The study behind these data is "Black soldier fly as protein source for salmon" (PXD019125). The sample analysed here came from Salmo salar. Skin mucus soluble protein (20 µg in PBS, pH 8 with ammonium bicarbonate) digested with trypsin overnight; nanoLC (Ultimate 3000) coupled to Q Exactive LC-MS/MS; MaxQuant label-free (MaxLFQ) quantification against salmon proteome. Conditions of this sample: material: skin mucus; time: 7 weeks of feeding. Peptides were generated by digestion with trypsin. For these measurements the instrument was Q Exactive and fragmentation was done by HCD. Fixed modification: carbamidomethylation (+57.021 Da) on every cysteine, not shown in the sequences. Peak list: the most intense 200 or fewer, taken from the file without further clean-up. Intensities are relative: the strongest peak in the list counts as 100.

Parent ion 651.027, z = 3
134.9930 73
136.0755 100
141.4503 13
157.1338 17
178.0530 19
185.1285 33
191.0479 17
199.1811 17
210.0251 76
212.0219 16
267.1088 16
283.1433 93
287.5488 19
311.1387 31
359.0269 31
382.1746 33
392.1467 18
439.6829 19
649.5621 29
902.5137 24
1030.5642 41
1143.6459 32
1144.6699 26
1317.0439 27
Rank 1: FYAIIAELQDKIQAATR
ID confidence: 90%
Intensity explained: 46%; Bond coverage: 4 of 16; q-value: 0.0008; Source protein: Keratin, type I cytoskeletal 13 isoform X2 (LOC106587764, A0A1S3PW20); Order taken from the database: F1-Y2, I4-E7, Q9-R17
Ion assignments:
1030.5642  y9
1143.6459  y10
311.1387  b2
382.1746  b3
283.1433  a2
157.1338  int. AI-CO
185.1285  int. AI
136.0755  imm(Y)